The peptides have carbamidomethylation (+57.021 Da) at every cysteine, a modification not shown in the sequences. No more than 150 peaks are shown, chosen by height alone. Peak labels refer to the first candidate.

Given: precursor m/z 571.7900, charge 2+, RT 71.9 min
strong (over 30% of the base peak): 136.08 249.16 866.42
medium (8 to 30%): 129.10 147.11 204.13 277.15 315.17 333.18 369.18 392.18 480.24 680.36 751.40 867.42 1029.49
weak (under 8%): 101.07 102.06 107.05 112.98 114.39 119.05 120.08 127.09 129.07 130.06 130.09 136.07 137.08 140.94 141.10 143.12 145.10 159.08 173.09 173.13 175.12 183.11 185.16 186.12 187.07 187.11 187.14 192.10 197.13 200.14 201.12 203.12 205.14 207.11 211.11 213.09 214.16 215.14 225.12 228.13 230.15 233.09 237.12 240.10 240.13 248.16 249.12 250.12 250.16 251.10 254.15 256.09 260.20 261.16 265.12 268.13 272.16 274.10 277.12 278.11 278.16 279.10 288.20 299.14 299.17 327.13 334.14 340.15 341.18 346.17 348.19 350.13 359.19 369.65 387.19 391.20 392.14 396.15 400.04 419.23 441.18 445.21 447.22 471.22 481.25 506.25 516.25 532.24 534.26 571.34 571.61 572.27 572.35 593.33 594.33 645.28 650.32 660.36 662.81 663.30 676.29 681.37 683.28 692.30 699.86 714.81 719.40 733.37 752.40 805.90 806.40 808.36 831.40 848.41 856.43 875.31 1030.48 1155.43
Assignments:
m/z 147.11: y1 +K
m/z 204.13: y2 +G
m/z 333.18: y3 +E
m/z 480.24: y4 +F
m/z 593.33: y5 +L
m/z 680.36: y6 +S
m/z 751.40: y7 +A
m/z 866.42: y8 +D
m/z 1029.49: y9 +Y
m/z 277.15: b2 +LY
m/z 392.18: b3 +D
m/z 129.10: y1-18
m/z 130.09: y1-17
m/z 186.12: y2-18
m/z 187.11: y2-17
m/z 315.17: y3-18
m/z 848.41: y8-18
m/z 445.21: b4-18
m/z 532.24: b5-18
m/z 249.16: a2
m/z 159.08: internal AS
m/z 173.13: internal SL-28
m/z 183.11: internal SL-18
m/z 187.07: internal DA
m/z 201.12: internal SL
m/z 249.12: internal FE-28
m/z 251.10: internal YD-28
m/z 254.15: internal ASL-18
m/z 256.09: internal DAS-18
m/z 261.16: internal LF
m/z 272.16: internal ASL
m/z 274.10: internal DAS
m/z 277.12: internal FE
m/z 279.10: internal YD
m/z 334.14: internal FEG
m/z 348.19: internal SLF
m/z 350.13: internal YDA
m/z 387.19: internal DASL
m/z 419.23: internal ASLF
m/z 102.06: imm E
m/z 120.08: imm F
m/z 136.08: imm Y
m/z 137.08: imm Y 13C
m/z 205.14: y2 13C
m/z 250.16: a2 13C
m/z 278.16: b2 13C
m/z 481.25: y4 13C
m/z 594.33: y5 13C
m/z 681.37: y6 13C
m/z 752.40: y7 13C
m/z 867.42: y8 13C
m/z 1030.48: y9 13C
Candidate: LYDASLFEGK
Probability: 99%
Formula: C53H79N11O17; Theoretical neutral mass: 1141.5655 Da; Mass error: -0.1 ppm; Backbone bonds with an ion: 9 of 9; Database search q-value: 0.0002

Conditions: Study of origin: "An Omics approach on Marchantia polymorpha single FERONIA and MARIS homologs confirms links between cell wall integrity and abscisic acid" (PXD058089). Sample species: Marchantia polymorpha. Experimental condition: run type: fraction series; material: thallus with rhizoids; pooled conditions: Tak-1, Tak-2, Mpfer-1, Mpmri-1; extract: strong cation exchange fractionation; fraction: SCX fraction 5. The protein sample was treated with trypsin for digestion. Measured on Q Exactive Plus (HCD).